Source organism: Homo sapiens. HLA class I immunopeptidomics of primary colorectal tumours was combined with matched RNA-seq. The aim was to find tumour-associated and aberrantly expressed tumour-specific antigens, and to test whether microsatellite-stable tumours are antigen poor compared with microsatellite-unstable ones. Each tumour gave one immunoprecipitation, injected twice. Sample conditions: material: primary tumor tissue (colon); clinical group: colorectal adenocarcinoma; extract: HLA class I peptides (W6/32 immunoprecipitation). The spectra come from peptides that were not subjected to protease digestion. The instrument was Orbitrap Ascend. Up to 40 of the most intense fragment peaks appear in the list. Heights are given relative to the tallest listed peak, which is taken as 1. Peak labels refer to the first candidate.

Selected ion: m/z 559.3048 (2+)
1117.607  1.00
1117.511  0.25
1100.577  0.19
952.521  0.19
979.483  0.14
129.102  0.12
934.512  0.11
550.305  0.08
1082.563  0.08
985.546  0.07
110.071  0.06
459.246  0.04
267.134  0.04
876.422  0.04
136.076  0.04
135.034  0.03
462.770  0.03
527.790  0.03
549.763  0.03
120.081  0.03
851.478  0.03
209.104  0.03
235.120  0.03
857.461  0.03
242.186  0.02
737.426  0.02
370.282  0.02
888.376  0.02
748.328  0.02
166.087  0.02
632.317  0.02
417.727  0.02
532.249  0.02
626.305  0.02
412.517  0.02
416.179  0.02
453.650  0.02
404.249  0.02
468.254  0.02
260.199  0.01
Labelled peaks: {"166.09": "y1", "267.13": "y2", "748.33": "y6", "876.42": "y7", "242.19": "b2", "370.28": "b3", "737.43": "b6", "851.48": "b7", "952.52": "b8", "417.73": "b7-NH3^2", "934.51": "b8-H2O", "468.25": "b8-NH3^2", "550.31": "prec-H2O^2", "1117.61": "prec", "110.07": "immonium H", "120.08": "immonium F"}
Proposed sequence: KLKHTENTF (near certain, 99%)
Mods: none; Elemental formula: C50H80N14O15; Calculated monoisotopic mass: 1116.5928 Da; Mass error: +2.0 ppm; Intensity explained: 57%; Cleavages seen: 5 of 8; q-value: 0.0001; Protein match: Caldesmon (CALD1, Q05682); Protein's organism: Homo sapiens; Residues whose order the peaks leave open: K1-L2, H4-E6